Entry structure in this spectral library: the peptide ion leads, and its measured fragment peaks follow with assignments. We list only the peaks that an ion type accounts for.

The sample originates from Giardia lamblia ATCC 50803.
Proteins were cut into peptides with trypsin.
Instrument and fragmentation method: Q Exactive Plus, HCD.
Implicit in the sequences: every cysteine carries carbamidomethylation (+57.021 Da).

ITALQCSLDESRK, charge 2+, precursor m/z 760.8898
pico 129.102 intens. 33 "y1-H2O",
pico 130.086 intens. 9 "y1-NH3",
pico 133.043 intens. 9 "imm(C(cam))",
pico 147.113 intens. 22 "y1",
pico 157.134 intens. 14 "internal AL-CO",
pico 173.092 intens. 9 "internal TA",
pico 185.129 intens. 10 "internal AL",
pico 187.144 intens. 29 "a2",
pico 197.128 intens. 38 "b2-H2O",
pico 215.139 intens. 33 "b2",
pico 242.149 intens. 15 "internal LQ",
pico 268.165 intens. 100 "b3-H2O",
pico 286.176 intens. 46 "b3",
pico 313.186 intens. 10 "internal ALQ",
pico 371.264 intens. 21 "a4",
pico 390.245 intens. 26 "y3",
pico 399.259 intens. 15 "b4",
pico 414.235 intens. 11 "internal TALQ",
pico 519.289 intens. 32 "y4",
pico 552.760 intens. 12 "y9-H2O^2+",
pico 553.256 intens. 23 "y9-NH3^2+",
pico 561.765 intens. 15 "y9^2+",
pico 618.306 intens. 31 "y10^2+",
pico 634.319 intens. 21 "y5",
pico 645.313 intens. 8 "y11-NH3^2+",
pico 653.824 intens. 43 "y11^2+",
pico 704.347 intens. 40 "y12^2+",
pico 747.401 intens. 16 "y6",
pico 752.375 intens. 17 "parent-NH3^2+",
pico 834.430 intens. 43 "y7",
pico 994.462 intens. 82 "y8",
pico 1105.496 intens. 20 "y9-NH3",
pico 1122.521 intens. 68 "y9",
pico 1235.602 intens. 21 "y10",
pico 1306.642 intens. 29 "y11"
Assignment confidence: very strong

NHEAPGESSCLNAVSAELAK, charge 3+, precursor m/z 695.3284
pico 147.113 intens. 29 "y1",
pico 186.087 intens. 18 "internal NA",
pico 187.108 intens. 12 "internal VS",
pico 200.139 intens. 98 "y2-H2O",
pico 201.123 intens. 21 "y2-NH3",
pico 218.150 intens. 26 "y2",
pico 226.118 intens. 15 "internal APG",
pico 228.134 intens. 73 "internal LN",
pico 252.110 intens. 31 "b2",
pico 284.123 intens. 18 "internal PGE",
pico 331.234 intens. 17 "y3",
pico 368.155 intens. 22 "b7^2+",
pico 381.151 intens. 37 "b3",
pico 411.673 intens. 21 "b8^2+",
pico 452.189 intens. 92 "b4",
pico 531.317 intens. 17 "y5",
pico 606.262 intens. 14 "b6",
pico 618.346 intens. 100 "y6",
pico 684.284 intens. 23 "b13^2+",
pico 717.414 intens. 77 "y7",
pico 735.307 intens. 51 "b7",
pico 788.452 intens. 61 "y8",
pico 804.321 intens. 14 "b8-H2O",
pico 822.339 intens. 17 "b8",
pico 885.470 intens. 18 "y9-NH3",
pico 891.353 intens. 19 "b9-H2O",
pico 902.496 intens. 96 "y9",
pico 1015.581 intens. 39 "y10",
pico 1069.398 intens. 22 "b10",
pico 1175.614 intens. 13 "y11"
Assignment confidence: very strong

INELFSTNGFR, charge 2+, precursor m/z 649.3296
pico 102.055 intens. 21 "imm(E)",
pico 120.081 intens. 99 "imm(F)",
pico 175.119 intens. 37 "y1",
pico 200.140 intens. 11 "a2",
pico 211.108 intens. 18 "b2-NH3",
pico 228.134 intens. 66 "b2",
pico 340.150 intens. 17 "b3-NH3",
pico 357.177 intens. 69 "b3",
pico 594.299 intens. 15 "y5",
pico 681.330 intens. 66 "y6",
pico 828.399 intens. 100 "y7",
pico 941.485 intens. 38 "y8",
pico 1070.525 intens. 31 "y9",
pico 1184.569 intens. 13 "y10"
Assignment confidence: very strong

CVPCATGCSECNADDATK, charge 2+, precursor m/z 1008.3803
pico 147.113 intens. 10 "y1",
pico 230.096 intens. 10 "internal PC-CO",
pico 232.111 intens. 71 "a2",
pico 248.160 intens. 10 "y2",
pico 258.091 intens. 23 "internal PC",
pico 260.106 intens. 17 "b2",
pico 319.197 intens. 10 "y3",
pico 329.128 intens. 17 "internal PCA",
pico 430.175 intens. 12 "internal PCAT",
pico 434.221 intens. 9 "y4",
pico 549.245 intens. 4 "y5",
pico 620.284 intens. 6 "y6",
pico 647.223 intens. 6 "internal PCATGC",
pico 734.333 intens. 6 "y7",
pico 869.821 intens. 14 "y16-H2O^2+",
pico 878.832 intens. 100 "y16^2+",
pico 894.368 intens. 11 "y8",
pico 1023.390 intens. 7 "y9",
pico 1110.437 intens. 14 "y10",
pico 1270.455 intens. 7 "y11",
pico 1327.485 intens. 25 "y12",
pico 1428.531 intens. 22 "y13",
pico 1499.567 intens. 20 "y14",
pico 1659.592 intens. 5 "y15",
pico 1738.655 intens. 2 "y16-H2O",
pico 1756.657 intens. 39 "y16"
Assignment confidence: very strong